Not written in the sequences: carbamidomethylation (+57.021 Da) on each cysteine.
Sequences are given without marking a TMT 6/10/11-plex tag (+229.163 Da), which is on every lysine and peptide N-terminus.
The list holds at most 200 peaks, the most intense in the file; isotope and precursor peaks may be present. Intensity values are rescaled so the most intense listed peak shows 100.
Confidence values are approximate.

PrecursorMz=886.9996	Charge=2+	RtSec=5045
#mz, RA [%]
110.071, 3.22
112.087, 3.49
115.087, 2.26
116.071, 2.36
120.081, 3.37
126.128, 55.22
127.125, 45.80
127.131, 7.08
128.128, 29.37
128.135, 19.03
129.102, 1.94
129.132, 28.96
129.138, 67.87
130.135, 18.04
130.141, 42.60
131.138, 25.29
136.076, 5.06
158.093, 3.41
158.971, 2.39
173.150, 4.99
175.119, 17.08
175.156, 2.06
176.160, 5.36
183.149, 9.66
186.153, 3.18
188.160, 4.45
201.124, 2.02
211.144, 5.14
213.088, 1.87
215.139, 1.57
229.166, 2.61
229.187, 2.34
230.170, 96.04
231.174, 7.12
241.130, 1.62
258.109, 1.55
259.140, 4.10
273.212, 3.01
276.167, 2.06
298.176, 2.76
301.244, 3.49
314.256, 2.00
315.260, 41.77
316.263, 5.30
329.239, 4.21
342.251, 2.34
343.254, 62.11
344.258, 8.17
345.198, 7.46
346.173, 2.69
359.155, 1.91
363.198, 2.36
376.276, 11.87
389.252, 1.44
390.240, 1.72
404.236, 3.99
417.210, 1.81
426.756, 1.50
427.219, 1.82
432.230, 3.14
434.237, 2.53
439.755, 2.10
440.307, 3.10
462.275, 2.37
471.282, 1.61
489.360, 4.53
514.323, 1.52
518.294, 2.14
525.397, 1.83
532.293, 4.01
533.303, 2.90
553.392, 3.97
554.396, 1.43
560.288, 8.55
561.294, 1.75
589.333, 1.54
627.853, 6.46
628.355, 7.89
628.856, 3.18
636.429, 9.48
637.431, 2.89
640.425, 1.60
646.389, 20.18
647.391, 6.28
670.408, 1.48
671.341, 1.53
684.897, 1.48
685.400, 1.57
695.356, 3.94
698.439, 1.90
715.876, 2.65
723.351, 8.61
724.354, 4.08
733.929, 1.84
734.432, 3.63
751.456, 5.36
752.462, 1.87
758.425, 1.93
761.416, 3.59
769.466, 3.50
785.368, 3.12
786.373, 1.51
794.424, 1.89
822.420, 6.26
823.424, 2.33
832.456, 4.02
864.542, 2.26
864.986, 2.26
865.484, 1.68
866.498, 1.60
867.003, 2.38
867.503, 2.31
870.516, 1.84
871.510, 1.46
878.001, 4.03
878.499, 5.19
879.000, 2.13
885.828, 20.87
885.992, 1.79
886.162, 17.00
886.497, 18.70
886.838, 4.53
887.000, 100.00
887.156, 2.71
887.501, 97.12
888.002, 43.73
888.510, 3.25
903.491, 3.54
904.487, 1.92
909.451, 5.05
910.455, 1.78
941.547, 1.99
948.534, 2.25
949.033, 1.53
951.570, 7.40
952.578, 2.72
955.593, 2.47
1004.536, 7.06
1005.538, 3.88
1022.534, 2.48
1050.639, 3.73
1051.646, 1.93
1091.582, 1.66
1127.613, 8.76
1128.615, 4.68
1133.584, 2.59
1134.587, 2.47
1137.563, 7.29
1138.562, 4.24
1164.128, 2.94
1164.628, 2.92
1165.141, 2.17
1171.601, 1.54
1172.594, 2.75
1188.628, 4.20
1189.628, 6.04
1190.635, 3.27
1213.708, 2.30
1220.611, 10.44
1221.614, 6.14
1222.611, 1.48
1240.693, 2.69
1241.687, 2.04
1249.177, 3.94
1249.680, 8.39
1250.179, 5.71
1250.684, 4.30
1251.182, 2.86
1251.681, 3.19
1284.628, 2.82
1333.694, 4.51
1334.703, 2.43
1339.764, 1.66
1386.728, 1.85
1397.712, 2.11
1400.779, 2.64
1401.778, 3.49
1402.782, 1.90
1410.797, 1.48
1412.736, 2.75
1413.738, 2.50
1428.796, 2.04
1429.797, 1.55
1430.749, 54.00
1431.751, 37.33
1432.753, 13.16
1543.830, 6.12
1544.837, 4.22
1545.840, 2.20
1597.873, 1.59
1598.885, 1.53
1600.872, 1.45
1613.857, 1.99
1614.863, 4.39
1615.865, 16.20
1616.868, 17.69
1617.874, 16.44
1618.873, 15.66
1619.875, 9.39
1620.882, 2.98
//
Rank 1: LPLSETAADLVASTR
Assignment confidence: 99%
Other possibilities: nothing close
Modified residues: only the fixed ones | Chemical formula: C74[13C]4H134N19[15N]O26 | Monoisotopic mass: 1771.9883 Da | Matched intensity: 69% | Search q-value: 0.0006 | Protein: Phospho-2-dehydro-3-deoxyheptonate aldolase (SEB0024, Q935X2) | Location: 25-39
Fragment annotation: y1 at 175.119; y2 at 276.167; y3 at 363.198; y4 at 434.237; y5 at 533.303; y6 at 646.389; y7 at 761.416; y8 at 832.456; y9 at 903.491; y10 at 1004.536; y11 at 1133.584; y12 at 1220.611; y13 at 1333.694; y14 at 1430.749; y14^2 at 715.876; b1 at 343.254; b2 at 440.307; b3 at 553.392; b4 at 640.425; b5 at 769.466; b6 at 870.516; b7 at 941.547; b9 at 1127.613; b10 at 1240.693; b11 at 1339.764; b12 at 1410.797; y1-17 at 158.093; y2-17 at 259.140; y3-17 at 346.173; y4-17 at 417.210; y14-18 at 1412.736; b5-18 at 751.456; a1 at 315.260; a3 at 525.397; precursor-18^2 at 878.001; precursor^2 at 887.000; int(PL-28) at 183.149; int(LS) at 201.124; int(PL) at 211.144; int(AAD) at 258.109; int(PLS) at 298.176; int(TAAD) at 359.155; int(PLSE) at 427.219; imm R-17 at 112.087; cleaved tag at 230.170; reporter ion at 126.128; reporter ion at 127.125; reporter ion at 127.131; reporter ion at 128.128; reporter ion at 128.135; reporter ion at 129.132; reporter ion at 129.138; reporter ion at 130.135; reporter ion at 130.141; reporter ion at 131.138; cleaved tag+i at 231.174; a1+i at 316.263; b1+i at 344.258; b3+i at 554.396; y6+i at 647.391; b5-18+i at 752.462; b6+i at 871.510; precursor-18^2+i at 878.499; precursor-18^2+2i at 879.000; precursor^2+i at 887.501; precursor^2+2i at 888.002; precursor^2+3i at 888.510; y9+i at 904.487; y10+i at 1005.538; b9+i at 1128.615; y11+i at 1134.587; y12+i at 1221.614; y12+2i at 1222.611; b10+i at 1241.687; y13+i at 1334.703; y14-18+i at 1413.738; y14+i at 1431.751; y14+2i at 1432.753
Likely interfering peptide: VGQALSTRPDLVPPAYLEELTR, 3+, precursor 885.49. Ions: y3 at 389.252; b3 at 514.323; y4 at 518.294; b5 at 698.439; y9 at 1091.582; y10 at 1188.628; y12 at 1400.779

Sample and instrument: Origin (species): Synechococcus elongatus PCC 7942 = FACHB-805. Experimental condition: strain: PCC 7942; time: dawn; extract: soluble supernatant fraction. The protease used was trypsin. Instrument: Orbitrap Fusion Lumos, HCD.